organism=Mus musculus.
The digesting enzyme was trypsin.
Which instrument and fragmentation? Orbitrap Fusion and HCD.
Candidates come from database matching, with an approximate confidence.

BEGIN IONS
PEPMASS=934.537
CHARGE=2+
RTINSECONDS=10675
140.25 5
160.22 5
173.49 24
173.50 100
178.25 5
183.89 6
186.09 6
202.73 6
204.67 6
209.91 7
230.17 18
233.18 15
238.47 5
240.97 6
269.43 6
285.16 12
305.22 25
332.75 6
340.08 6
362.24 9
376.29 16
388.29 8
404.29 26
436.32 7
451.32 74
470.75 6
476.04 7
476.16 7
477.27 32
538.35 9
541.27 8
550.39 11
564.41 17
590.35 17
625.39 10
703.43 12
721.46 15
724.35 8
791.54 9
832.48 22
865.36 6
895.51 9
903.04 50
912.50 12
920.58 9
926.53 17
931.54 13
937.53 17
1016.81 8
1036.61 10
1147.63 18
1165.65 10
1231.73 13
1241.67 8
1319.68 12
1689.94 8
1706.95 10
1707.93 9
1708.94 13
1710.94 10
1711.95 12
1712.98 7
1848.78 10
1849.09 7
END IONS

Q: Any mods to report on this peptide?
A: Yes. Modification entry: a TMTpro tag on the N-terminus and a TMTpro tag on K12.

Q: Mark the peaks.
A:
451.32,y1+
550.39,y2+
721.46,y4+
937.53,y6+
1036.61,y7+
1165.65,y8+
362.24,b1+
477.27,b2+
590.35,b3+
703.43,b4+
832.48,b5+
931.54,b6+
1147.63,b8+
305.22,tag ion

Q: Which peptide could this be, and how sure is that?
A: [+304.2071]-GDLLEVTDGNVK[+304.2071] (0.99)